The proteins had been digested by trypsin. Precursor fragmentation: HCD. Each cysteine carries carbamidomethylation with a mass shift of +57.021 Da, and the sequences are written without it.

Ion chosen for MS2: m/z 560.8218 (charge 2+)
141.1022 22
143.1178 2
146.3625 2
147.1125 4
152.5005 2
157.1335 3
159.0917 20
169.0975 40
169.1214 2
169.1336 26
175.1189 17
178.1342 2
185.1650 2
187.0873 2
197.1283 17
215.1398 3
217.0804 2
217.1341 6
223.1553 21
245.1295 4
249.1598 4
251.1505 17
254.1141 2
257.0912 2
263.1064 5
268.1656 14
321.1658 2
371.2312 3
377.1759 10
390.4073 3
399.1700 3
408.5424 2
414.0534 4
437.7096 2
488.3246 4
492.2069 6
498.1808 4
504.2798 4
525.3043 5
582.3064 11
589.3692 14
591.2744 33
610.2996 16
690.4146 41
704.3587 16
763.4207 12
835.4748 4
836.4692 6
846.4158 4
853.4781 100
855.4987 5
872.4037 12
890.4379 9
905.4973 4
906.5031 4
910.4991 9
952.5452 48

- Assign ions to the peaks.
  175.1189 (y1), 488.3246 (y4), 589.3692 (y5), 690.4146 (y6), 853.4781 (y7), 952.5452 (y8), 525.3043 (y9^2), 169.0975 (b2), 268.1656 (b3), 835.4748 (y7-18), 141.1022 (a2), 169.1336 (internal PV-28), 197.1283 (internal PV)

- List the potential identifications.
  APVYTTSLLR, probability 99%

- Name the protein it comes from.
  histidine kinase (B9G79_00935, A0A1Z3N440, Bdellovibrio bacteriovorus), residues 392 to 401.

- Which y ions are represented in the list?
  y1, y4, y5, y6, y7, y8 and y9.

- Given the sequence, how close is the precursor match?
  The mass error is +0.2 ppm, as the calculated m/z is 560.8217.

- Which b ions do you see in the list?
  b2 and b3.